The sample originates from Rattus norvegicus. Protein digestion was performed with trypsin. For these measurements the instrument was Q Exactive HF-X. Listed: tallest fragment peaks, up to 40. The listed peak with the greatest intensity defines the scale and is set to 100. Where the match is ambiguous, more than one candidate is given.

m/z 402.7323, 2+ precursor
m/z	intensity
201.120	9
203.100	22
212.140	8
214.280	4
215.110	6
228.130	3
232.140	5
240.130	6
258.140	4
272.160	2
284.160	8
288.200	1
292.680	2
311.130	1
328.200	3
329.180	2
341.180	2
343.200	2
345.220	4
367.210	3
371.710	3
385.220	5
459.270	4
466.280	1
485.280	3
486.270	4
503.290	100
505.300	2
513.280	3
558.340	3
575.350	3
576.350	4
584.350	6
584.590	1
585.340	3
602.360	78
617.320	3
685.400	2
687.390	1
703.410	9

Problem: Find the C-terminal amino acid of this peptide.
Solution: R, that is, arginine.

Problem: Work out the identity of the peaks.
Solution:
y2+ +GR: 232.140
y3+ +L: 345.220
y5+ +TG: 503.290
y6+ +V: 602.360
y7+ +T: 703.410
b2+ +TT: 203.100
y2-NH3+: 215.110
y3-NH3+: 328.200
y4-NH3+: 385.220
y5-H2O+: 485.280
y5-NH3+: 486.270
y6-H2O+: 584.350
y6-NH3+: 585.340
y6-H2O++: 292.680
y7-H2O+: 685.400
y7-H2O++: 343.200
b3-H2O+: 284.160
internal TGL: 272.160
internal TGLG: 329.180

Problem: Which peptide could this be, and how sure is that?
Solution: TTVTGLGR
Est. probability: 99%
Alternatives: none

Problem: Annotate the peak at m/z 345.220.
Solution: Identity of m/z 345.220: y3+ - the last 3 residues (LGR), charge 1+.

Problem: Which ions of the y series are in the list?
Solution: y2, y3, y5, y6 and y7.

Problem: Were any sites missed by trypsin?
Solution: No.